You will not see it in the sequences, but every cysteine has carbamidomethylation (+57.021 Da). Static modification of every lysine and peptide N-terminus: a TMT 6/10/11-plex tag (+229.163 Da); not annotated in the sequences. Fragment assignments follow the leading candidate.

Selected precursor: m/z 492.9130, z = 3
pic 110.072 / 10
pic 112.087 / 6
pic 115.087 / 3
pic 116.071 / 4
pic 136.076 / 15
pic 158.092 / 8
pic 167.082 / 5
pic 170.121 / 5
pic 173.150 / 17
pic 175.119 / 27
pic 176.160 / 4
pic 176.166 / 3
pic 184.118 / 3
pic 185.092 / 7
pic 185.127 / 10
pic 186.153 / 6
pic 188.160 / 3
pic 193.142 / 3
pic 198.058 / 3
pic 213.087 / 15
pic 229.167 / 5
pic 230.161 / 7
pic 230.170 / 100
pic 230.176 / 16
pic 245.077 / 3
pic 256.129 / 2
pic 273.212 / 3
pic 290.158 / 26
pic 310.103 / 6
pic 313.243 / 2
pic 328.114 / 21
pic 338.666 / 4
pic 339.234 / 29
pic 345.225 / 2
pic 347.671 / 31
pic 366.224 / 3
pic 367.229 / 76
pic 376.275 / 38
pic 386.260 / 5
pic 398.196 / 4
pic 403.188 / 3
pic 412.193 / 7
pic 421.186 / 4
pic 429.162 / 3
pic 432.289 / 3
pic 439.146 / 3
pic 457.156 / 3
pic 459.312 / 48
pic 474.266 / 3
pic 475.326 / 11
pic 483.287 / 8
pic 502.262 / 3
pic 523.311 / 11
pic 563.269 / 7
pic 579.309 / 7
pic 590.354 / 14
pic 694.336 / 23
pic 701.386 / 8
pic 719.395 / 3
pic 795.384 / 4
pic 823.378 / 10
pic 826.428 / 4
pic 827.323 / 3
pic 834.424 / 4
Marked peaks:
376.275,y1 +K
523.311,y2 +M(+15.99)
367.229,b1 +H
184.118,b1(2+)
579.309,b3 +PD
290.158,b3(2+)
694.336,b4 +D
347.671,b4(2+)
823.378,b5 +E
412.193,b5(2+)
459.312,y2-CH4SO
590.354,y3-CH4SO
719.395,y4-CH4SO
834.424,y5-CH4SO
338.666,b4-H2O(2+)
403.188,b5-H2O(2+)
339.234,a1
795.384,a5
328.114,int. PDD
457.156,int. PDDE
110.072,imm. H
230.170,tag ion
Top candidate: HPDDEMM(+15.99)K
P(correct): 0.95
Runners-up: n/a
Modifications: oxidation on M7
Monoisotopic mass: 1475.7154 Da
Precursor mass error: +1.2 ppm
Intensity explained: 64%
Backbone bonds with an ion: 6 of 7
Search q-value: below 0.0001
From protein: Cartilage-associated protein (CRTAP, O75718)
Protein positions: 175-182
Organism: Homo sapiens
Observed mass: 1475.717 Da

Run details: Sample: Homo sapiens. The digestion used trypsin. MS instrument: Q Exactive HF | fragmentation: HCD.